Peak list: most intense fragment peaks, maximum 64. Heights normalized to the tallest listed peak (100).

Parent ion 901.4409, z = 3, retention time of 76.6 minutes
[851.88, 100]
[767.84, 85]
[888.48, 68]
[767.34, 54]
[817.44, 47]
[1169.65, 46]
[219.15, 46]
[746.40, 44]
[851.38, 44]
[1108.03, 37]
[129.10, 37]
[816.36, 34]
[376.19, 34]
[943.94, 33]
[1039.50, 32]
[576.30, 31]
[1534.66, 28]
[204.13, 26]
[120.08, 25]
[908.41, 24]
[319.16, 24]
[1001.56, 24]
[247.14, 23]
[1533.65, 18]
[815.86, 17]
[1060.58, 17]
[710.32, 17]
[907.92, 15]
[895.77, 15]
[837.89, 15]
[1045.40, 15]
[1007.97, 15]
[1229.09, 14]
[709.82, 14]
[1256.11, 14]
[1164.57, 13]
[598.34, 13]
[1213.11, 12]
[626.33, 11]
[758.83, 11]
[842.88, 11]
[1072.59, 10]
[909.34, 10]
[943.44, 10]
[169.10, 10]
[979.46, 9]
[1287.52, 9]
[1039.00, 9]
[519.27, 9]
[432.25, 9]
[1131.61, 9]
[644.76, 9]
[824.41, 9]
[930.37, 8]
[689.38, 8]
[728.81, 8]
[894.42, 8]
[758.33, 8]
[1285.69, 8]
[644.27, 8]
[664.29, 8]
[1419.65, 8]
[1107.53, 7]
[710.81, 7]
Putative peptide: FVELHGDREGYDDPAIAAGLGSIDGK
Match confidence: 99%
Mods: none; Molecular formula: C118H180N32O41; Monoisotopic mass: 2701.2984 Da; Precursor error: +0.9 ppm; Explained intensity: 68%; Bonds covered: 17 of 25; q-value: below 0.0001; Residues whose order the peaks leave open: F1-V2, G6-D12, G25-K26
Peak assignments: 120.08 imm F; 129.10 y1-H2O; 169.10 internal PA; 204.13 y2; 219.15 a2; 247.14 b2; 319.16 y3; 376.19 b3; 432.25 y4; 519.27 y5; 576.30 y6; 598.34 a5; 626.33 b5; 689.38 y7; 709.82 b12^2; 710.32 b12^2 13C; 746.40 y8; 758.33 b13-H2O^2; 758.83 b13-H2O^2 13C; 767.34 b13^2; 767.84 b13^2 13C; 815.86 b14^2; 816.36 b14^2 13C; 817.44 y9; 851.38 b15^2; 888.48 y10; 895.77 p-NH3^3; 907.92 b16^2; 908.41 b16^2 13C; 943.44 b17^2; 1001.56 y11; 1039.00 y21^2; 1072.59 y12; 1107.53 y22^2; 1169.65 y13; 1533.65 b13; 1534.66 b13 13C

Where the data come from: Source organism: Lathyrus oleraceus. Conditions of this sample: material: chloroplast membrane fraction; extract: sucrose gradient membrane fraction, in-gel tryptic digest. The proteins were cleaved with trypsin. Instrument | Orbitrap Eclipse.